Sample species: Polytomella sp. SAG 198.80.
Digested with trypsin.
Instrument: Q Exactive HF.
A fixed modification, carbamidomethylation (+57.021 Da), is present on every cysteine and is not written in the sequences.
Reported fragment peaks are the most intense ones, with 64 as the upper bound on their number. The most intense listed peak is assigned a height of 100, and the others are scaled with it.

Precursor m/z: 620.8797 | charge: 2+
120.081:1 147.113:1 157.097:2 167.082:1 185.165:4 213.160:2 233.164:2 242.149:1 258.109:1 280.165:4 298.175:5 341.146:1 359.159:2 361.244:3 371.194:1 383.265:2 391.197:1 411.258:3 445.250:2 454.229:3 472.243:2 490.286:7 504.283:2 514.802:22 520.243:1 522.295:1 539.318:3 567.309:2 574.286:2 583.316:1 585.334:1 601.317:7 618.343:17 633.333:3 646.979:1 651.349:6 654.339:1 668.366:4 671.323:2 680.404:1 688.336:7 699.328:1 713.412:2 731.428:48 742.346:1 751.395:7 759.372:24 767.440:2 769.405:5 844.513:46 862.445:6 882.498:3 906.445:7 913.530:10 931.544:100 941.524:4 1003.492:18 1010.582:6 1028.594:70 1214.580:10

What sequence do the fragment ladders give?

Taking the precursor at m/z 620.8797 with its charge of 2+, we get a neutral mass of 1239.745 Da.

y series read C-terminus first; origin at water plus a proton (19.018):
y1 147.113: +128.095 = K
y3 361.244: +214.131 = possibly L/I + T
y4 490.286: +129.042 = E
y5 618.343: +128.057 = Q
y6 731.428: +113.085 = L/I
y7 844.513: +113.085 = L/I
y8 931.544: +87.031 = S
y9 1028.594: +97.050 = P
Spacing between the final y ion and MH+: 212.16 = possibly L/I + V

These steps get as far as <gap 212.16>PSLLQE<gap 214.131>K, leaving the gaps open. L is written for L/I.

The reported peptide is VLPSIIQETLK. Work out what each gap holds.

VL accounts for the 212.16 gap (calc. 212.152).
TL accounts for the 214.131 gap (calc. 214.132).
Whole peptide: calculated 1239.744 Da, measured 1239.745.

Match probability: 0.99
Fragment ions: y8 at 931.544, y9 at 1028.594, y6 at 731.428, y7 at 844.513, y9(2+) at 514.802, y5 at 618.343, y8-18 at 913.530, y5-17 at 601.317, y4 at 490.286, y9-18 at 1010.582, internal-LPS at 298.175, internal-LPS-18 at 280.165, a2 at 185.165, internal-PSIIQ at 539.318, y3 at 361.244, internal-LPSI at 411.258, internal-IQET at 472.243, b2 at 213.160, y6-18 at 713.412, internal-IQE at 371.194, y1 at 147.113, internal-QE at 258.109, internal-IQ at 242.149